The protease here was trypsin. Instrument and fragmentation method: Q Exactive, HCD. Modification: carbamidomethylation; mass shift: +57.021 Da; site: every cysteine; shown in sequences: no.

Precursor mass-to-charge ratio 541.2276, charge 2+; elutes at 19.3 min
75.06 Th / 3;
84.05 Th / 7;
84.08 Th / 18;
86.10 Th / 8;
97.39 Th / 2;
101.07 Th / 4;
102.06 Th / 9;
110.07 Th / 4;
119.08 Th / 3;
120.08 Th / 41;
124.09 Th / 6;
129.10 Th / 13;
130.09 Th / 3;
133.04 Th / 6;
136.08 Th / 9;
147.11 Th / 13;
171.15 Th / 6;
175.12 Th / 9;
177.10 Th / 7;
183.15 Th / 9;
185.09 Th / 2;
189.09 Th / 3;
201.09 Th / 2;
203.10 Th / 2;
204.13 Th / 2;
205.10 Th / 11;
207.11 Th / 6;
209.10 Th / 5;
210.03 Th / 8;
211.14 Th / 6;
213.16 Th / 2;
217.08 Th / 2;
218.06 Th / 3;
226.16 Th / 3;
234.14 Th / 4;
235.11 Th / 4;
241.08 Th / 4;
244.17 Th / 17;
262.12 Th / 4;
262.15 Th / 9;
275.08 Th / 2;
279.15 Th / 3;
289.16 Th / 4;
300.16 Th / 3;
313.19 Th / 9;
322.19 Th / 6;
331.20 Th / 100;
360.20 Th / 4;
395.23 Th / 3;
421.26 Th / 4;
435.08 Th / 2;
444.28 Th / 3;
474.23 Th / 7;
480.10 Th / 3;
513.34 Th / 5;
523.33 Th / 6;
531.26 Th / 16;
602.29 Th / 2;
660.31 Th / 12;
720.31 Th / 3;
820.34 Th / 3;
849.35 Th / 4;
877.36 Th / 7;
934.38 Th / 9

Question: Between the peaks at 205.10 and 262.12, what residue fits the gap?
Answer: The residue matching the gap of 57.02 is glycine (G), residue mass 57.02.

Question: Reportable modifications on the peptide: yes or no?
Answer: None to report.

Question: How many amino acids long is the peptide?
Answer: Residue count: 10.

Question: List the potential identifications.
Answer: FGGCEGNANR
Certainty: confident, 99%

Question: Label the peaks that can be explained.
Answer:
mz,ion
120.08,immonium F
531.26,y5
660.31,y6
205.10,b2
102.06,immonium E
934.38,y9
175.12,y1
177.10,a2
84.05,immonium E-H2O
877.36,y8
133.04,immonium C(cam)
262.12,b3
289.16,y2
360.20,y3
820.34,y7
275.08,internal GGC

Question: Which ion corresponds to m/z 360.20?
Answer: m/z 360.20, ion y3, the last 3 residues (ANR), charge 1+.

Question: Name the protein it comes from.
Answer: Uncharacterized protein (PLOB_00010889, A0ABN8QWV8), residues 2019 to 2028.

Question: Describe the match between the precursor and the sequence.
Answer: The theoretical m/z is 541.2276, which gives an error of 0.0 ppm.